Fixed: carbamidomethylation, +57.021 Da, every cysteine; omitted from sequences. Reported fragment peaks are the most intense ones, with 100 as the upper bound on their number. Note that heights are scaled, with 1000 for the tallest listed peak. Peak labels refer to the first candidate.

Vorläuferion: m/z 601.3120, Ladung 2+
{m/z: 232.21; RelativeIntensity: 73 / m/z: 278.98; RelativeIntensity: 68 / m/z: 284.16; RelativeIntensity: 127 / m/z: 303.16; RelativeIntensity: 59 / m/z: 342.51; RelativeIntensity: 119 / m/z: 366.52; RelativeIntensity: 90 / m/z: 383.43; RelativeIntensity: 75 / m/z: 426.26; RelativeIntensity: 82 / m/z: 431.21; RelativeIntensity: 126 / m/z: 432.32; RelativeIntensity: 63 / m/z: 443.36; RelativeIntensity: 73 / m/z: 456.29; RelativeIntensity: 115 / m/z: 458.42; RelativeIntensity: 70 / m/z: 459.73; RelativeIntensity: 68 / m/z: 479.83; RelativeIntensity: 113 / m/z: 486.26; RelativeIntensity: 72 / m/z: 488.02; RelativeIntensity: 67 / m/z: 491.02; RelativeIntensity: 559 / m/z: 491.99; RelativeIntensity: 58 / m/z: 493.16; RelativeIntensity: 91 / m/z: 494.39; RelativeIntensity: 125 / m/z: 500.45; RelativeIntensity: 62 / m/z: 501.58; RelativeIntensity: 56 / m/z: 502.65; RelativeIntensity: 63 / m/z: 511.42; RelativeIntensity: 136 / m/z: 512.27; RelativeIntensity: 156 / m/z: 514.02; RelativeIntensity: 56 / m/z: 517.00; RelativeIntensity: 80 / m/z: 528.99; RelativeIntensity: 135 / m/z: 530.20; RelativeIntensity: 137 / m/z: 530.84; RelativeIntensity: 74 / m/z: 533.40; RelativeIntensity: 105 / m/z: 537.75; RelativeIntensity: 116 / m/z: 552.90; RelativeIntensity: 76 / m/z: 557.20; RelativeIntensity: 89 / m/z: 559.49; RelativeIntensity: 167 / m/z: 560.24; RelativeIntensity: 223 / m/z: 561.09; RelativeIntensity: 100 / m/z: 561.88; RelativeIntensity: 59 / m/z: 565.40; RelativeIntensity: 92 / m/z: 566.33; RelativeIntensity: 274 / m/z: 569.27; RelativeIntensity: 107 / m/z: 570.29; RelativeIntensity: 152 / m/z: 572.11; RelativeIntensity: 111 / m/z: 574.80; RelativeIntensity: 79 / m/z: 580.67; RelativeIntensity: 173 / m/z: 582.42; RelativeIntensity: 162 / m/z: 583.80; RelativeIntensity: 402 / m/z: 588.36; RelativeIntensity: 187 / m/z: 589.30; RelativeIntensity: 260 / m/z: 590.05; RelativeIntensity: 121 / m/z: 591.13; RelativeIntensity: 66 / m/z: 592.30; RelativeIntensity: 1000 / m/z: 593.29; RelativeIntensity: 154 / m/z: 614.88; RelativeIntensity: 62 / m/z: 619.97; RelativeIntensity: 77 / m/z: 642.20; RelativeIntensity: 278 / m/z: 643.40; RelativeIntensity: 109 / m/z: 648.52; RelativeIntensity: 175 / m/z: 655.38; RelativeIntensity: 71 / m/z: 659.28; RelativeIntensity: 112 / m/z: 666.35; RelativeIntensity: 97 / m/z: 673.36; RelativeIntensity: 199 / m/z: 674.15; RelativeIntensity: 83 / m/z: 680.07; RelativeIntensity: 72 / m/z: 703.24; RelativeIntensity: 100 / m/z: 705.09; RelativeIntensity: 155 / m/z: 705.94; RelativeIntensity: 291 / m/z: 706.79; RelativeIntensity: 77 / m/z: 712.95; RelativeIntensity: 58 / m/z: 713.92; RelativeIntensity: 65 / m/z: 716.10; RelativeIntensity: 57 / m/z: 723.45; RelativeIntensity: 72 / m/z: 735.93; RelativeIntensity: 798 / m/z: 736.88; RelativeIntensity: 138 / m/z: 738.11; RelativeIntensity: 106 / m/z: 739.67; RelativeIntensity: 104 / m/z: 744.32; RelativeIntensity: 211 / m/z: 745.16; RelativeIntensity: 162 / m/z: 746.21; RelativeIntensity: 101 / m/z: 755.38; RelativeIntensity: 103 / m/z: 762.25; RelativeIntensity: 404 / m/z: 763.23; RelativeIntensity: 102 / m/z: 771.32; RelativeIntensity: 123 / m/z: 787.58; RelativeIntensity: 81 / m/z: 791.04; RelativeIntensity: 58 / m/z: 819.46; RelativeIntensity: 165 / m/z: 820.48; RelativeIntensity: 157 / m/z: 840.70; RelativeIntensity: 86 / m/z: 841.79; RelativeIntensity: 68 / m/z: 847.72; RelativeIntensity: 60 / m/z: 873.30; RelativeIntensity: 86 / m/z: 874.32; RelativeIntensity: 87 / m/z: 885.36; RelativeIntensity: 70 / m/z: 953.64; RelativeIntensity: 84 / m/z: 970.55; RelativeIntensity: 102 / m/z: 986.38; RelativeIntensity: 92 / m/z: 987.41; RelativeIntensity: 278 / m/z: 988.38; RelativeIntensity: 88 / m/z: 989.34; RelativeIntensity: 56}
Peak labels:
  232.21 y2 +GR
  303.16 y3 +A
  431.21 y4 +Q
  560.24 y5 +E
  673.36 y6 +L
  744.32 y7 +A
  873.30 y8 +E
  987.41 y9 +N
  494.39 y9++
  642.20 b6
  771.32 b7 +E
  655.38 y6-H2O
  592.30 parent-H2O++
  561.09 y5 13C
  643.40 b6 13C
  988.38 y9 13C
Possible identities:
  TLNEALEQAGR (prob. 0.99)
Modifications: none
Molecular formula: C49H84N16O19
Monoisotopic mass: 1200.6099 Da
Intensity explained: 23%
Backbone bonds with an ion: 8 of 10
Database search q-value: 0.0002
Species: Ceratopteris richardii
Measured neutral mass: 1200.609 Da

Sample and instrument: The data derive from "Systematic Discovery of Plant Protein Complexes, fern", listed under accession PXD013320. The sample under study is from Ceratopteris richardii. Conditions of this sample: run type: fraction series; material: frond extract; extract: native extract, size exclusion chromatography. Proteolysis: trypsin. Source instrument: Orbitrap Fusion. Fragment m/z values are accurate only to about 0.5.